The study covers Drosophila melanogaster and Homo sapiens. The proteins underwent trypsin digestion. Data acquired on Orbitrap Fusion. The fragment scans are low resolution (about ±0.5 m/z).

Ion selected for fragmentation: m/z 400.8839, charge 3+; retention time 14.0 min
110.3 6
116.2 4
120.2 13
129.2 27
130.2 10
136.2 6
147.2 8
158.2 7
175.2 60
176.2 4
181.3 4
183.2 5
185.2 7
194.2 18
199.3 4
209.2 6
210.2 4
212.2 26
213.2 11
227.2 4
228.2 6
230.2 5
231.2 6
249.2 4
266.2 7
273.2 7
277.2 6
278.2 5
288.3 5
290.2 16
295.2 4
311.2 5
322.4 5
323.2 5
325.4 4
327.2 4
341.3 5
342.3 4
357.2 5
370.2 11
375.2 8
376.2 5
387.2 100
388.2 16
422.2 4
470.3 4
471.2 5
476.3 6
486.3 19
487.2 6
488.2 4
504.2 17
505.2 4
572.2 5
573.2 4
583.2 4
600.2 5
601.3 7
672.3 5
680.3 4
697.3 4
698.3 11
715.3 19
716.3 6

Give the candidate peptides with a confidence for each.
1. KVFEPNVPDR - 99%

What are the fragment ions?
ion	m/z
immonium F	120.2
y1	175.2
y3^2+	194.2
b2	228.2
y2	290.2
b3-H2O	357.2
y3-NH3	370.2
b3	375.2
y3	387.2
y3 iso1	388.2
y4	486.3
b4	504.2
b4 iso1	505.2
y5	600.2
b5	601.3
b6	715.3
b6 iso1	716.3